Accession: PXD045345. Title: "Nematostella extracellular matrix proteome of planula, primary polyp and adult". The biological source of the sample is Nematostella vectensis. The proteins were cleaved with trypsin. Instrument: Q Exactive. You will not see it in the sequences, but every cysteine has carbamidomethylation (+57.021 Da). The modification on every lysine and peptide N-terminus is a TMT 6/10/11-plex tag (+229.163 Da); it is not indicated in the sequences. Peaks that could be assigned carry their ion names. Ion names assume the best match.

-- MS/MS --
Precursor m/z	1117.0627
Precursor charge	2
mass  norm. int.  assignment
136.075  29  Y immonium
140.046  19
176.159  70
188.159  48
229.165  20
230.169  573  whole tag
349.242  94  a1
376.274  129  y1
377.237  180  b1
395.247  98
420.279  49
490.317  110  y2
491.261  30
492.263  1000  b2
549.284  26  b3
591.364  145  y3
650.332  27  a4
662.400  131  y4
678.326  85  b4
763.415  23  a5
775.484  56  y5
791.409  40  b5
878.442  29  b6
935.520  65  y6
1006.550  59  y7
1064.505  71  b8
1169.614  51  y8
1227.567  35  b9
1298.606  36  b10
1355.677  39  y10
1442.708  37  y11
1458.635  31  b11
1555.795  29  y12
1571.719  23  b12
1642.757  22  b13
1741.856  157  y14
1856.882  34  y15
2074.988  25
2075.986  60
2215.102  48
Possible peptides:
#1 FN[Deamidated]GELSGEYACLATNK, probability 99%
Modified residues: deamidation on N2
Theoretical neutral mass: 2232.1138 Da
Error: -1.3 ppm
Matched intensity: 88%
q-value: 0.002
Source protein: protein-tyrosine-phosphatase (NEMVEDRAFT_v1g205787, A7S2I3)
Organism: Nematostella vectensis